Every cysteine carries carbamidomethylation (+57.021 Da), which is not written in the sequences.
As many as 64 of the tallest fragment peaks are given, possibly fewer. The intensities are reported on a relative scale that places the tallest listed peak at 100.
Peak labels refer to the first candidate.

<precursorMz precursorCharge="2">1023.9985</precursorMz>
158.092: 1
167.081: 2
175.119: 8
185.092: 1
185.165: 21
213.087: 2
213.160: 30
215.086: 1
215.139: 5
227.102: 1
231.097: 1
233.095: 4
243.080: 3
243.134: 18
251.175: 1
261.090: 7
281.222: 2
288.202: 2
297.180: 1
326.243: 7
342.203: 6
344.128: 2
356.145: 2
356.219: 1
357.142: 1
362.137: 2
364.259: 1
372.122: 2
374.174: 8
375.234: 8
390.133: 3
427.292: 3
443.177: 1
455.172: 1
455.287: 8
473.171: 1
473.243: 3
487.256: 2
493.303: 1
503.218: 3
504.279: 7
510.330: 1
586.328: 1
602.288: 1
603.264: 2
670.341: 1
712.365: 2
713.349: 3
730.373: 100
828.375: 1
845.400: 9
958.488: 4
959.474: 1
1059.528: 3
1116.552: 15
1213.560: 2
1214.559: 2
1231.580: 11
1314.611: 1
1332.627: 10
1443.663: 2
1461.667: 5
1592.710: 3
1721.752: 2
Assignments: {"158.092": "y1-NH3", "175.119": "y1", "185.092": "internal DP-CO", "185.165": "a2", "213.087": "internal DP", "213.160": "b2", "215.139": "internal TI", "227.102": "internal PE", "231.097": "internal ET", "233.095": "internal EM-CO", "243.080": "internal EM-H2O", "243.134": "internal IE", "261.090": "internal EM", "288.202": "y2", "326.243": "b3", "342.203": "internal VIE", "344.128": "internal MET-H2O", "356.145": "internal PEE", "362.137": "internal MET", "372.122": "internal EME-H2O", "374.174": "internal IEM", "375.234": "y3", "390.133": "internal EME", "427.292": "a4", "443.177": "internal PEES", "455.287": "b4", "473.243": "internal VIEM", "487.256": "y4-NH3", "503.218": "internal IEME", "504.279": "y4", "586.328": "b5", "712.365": "y6-H2O", "713.349": "y6-NH3", "730.373": "y6", "828.375": "y7-NH3", "845.400": "y7", "958.488": "y8", "1059.528": "y9", "1116.552": "y10", "1213.560": "y11-H2O", "1214.559": "y11-NH3", "1231.580": "y11", "1314.611": "y12-H2O", "1332.627": "y12", "1443.663": "y13-H2O", "1461.667": "y13", "1592.710": "y14", "1721.752": "y15"}
First choice: LVIEMETN(+0.98)GTIDPEESIR, almost certain
Modified residues: deamidation on N8
Formula: C86H143N21O34S
Theoretical neutral mass: 2045.9827 Da
Precursor mass error: -0.1 ppm
Matched intensity: 94%
Bonds covered: 15 of 17
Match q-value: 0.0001
Protein match: DNA-directed RNA polymerase subunit alpha (rpoA, B4F1K9)
Protein's organism: Proteus mirabilis
Order not shown by the fragments: L1-V2, P13-E14

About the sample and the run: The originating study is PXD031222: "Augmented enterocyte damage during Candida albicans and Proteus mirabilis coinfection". Organisms in this study: Candida albicans and Proteus mirabilis HI4320. The peptides come from proteins digested with trypsin. Recorded on Q Exactive HF.